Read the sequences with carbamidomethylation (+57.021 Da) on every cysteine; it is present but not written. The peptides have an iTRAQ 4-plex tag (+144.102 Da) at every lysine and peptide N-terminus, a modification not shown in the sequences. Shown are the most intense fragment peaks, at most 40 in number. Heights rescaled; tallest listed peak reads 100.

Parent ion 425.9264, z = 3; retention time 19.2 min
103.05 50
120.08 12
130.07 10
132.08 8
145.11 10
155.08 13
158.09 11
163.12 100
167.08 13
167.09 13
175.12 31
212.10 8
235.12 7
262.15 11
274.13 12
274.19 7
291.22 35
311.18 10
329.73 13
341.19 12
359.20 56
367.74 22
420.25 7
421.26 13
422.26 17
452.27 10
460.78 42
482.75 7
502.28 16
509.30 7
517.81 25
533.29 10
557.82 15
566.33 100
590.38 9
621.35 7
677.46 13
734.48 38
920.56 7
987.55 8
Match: PNWGGGKK (very likely, 90%)
Mods: only the fixed ones; Molecular formula: C50[13C]9H94N15[15N]3O13; Monoisotopic mass: 1274.7461 Da; Precursor error: +8.8 ppm; Matched intensity: 26%; Protein match: Cysteine and glycine-rich protein 1 (CSRP1, P21291); Position in protein: 2-9; Protein's organism: Homo sapiens; Residues whose order the peaks leave open: G5-K7
Marked peaks:
- y1, 291.22
- y4, 677.46
- y5, 734.48
- y5++, 367.74
- y6, 920.56
- y6++, 460.78
- y7++, 517.81
- y1-NH3, 274.19
- y6-NH3++, 452.27
- y7-NH3++, 509.30
- precursor-NH3+++, 420.25

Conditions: Species sampled: Homo sapiens. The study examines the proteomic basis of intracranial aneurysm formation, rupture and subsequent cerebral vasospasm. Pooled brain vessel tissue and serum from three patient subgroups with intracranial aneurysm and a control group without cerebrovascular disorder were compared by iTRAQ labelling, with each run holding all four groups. Experimental condition: material: brain vessel tissue; groups in itraq mix: control and three intracranial aneurysm subgroups (pooled). The digestion used trypsin. MS2 spectra: HCD, acquired on LTQ Orbitrap.